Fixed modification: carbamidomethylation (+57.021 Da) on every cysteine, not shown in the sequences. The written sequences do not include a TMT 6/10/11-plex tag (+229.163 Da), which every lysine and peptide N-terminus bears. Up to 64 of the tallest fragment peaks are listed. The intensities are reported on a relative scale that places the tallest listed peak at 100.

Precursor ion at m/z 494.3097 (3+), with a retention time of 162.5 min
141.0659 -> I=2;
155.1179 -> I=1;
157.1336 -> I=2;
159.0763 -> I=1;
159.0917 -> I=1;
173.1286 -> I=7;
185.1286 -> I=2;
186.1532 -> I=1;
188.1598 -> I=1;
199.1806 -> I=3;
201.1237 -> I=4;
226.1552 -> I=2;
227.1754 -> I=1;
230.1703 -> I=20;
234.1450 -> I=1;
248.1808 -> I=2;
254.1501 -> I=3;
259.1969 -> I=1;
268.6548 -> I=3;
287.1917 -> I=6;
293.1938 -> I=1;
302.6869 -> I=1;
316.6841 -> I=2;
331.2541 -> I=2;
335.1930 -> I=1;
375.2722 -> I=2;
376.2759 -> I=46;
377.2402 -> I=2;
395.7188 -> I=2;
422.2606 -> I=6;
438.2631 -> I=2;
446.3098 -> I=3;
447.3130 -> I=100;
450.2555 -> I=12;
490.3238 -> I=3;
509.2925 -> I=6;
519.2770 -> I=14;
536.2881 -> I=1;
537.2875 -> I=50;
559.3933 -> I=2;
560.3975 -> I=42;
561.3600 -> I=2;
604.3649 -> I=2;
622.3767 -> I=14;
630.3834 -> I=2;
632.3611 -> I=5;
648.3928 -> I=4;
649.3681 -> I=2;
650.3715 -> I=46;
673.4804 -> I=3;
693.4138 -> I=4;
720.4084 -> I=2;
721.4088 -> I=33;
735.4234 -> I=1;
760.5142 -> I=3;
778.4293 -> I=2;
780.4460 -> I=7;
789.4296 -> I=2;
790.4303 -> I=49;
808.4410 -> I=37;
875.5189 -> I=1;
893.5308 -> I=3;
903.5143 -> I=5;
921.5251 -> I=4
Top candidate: GYSLASLLAK
How sure: 99%
Modified residues: only the fixed ones | Elemental formula: C63[13C]8H119N13[15N]2O18 | Precursor mass error: +0.4 ppm | Matched intensity: 90% | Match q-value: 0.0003 | From protein: Dual E2 ubiquitin-conjugating enzyme/E3 ubiquitin-protein ligase BIRC6 (BIRC6, Q9NR09) | Observed mass: 1479.907 Da
Fragment matches: 447.31 (y2), 537.29 (b3), 790.43 (b6-H2O), 650.37 (b4), 376.28 (y1), 560.40 (y3), 808.44 (b6), 721.41 (b5), 230.17 (cleaved tag), 622.38 (a4), 519.28 (b3-H2O), 450.26 (b2), 173.13 (int(SL-CO)), 780.45 (a6), 509.29 (a3), 287.19 (b1), 422.26 (a2), 632.36 (b4-H2O), 903.51 (b7-H2O), 921.53 (b7), 693.41 (a5), 201.12 (int(SL)), 760.51 (y5), 673.48 (y4), 199.18 (int(LL-CO)), 893.53 (a7), 157.13 (int(LA-CO)), 141.07 (int(AS-H2O)), 185.13 (int(LA)), 159.08 (int(AS)), 227.18 (int(LL)), 259.20 (a1)

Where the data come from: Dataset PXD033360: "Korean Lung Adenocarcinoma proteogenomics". The sample derives from Homo sapiens. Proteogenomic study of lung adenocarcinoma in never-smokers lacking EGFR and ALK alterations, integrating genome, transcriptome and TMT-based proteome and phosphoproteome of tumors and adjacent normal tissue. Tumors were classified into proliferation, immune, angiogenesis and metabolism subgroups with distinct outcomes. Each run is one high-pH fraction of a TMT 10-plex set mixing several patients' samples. Sample conditions: material: lung tissue; clinical group: never-smoker lung adenocarcinoma without EGFR or ALK alteration; extract: tryptic peptides, high-pH reversed-phase fraction, global proteome; fraction: 5. Proteolysis: trypsin. MS instrument: Q Exactive | fragmentation: HCD.